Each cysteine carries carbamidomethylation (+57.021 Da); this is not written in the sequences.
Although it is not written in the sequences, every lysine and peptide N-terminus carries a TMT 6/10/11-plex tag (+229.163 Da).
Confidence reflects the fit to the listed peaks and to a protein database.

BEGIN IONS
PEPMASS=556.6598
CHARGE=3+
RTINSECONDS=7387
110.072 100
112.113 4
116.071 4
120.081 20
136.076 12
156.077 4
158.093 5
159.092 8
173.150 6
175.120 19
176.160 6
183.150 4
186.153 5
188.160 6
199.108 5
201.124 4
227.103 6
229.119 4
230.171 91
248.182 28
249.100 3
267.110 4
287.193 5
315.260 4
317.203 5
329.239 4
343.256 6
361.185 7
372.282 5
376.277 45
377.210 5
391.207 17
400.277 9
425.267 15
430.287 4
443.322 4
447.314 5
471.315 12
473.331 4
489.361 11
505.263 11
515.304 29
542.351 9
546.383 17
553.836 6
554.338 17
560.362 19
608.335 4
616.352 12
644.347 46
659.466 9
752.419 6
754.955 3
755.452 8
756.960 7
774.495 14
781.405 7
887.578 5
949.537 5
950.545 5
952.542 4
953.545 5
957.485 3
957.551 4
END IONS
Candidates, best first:
  GIDEHIDLGIK: 99%
Formula: C69[13C]8H128N16[15N]2O22 | Monoisotopic mass: 1666.9660 Da | Error: -5.0 ppm | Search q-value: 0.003 | Termini: one end was not made by the enzyme | Residues the ladder does not order: none
Matched peaks: imm. H 110.072 | cleaved tag 230.171 | b(4)+ 644.347 | y(1)+ 376.277 | b(3)+ 515.304 | b(5)++ 391.207 | y(3)+ 546.383 | y(5)+ 774.495 | a(4)+ 616.352 | y(2)+ 489.361 | b(7)++ 505.263 | b(2)+ 400.277 | y(4)+ 659.466 | b(5)+ 781.405 | b(1)+ 287.193 | a(2)+ 372.282 | y(6)+ 887.578 | int. ID-CO 201.124 | int. EH 267.110 | int. ID 229.119 | int. EH-H2O 249.100

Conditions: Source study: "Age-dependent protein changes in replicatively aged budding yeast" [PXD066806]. In terms of species, the sample is from Saccharomyces cerevisiae. The sample: strain: BY4743 (diploid); material: isolated nuclei. Digestion protease: trypsin. Spectra from Q Exactive.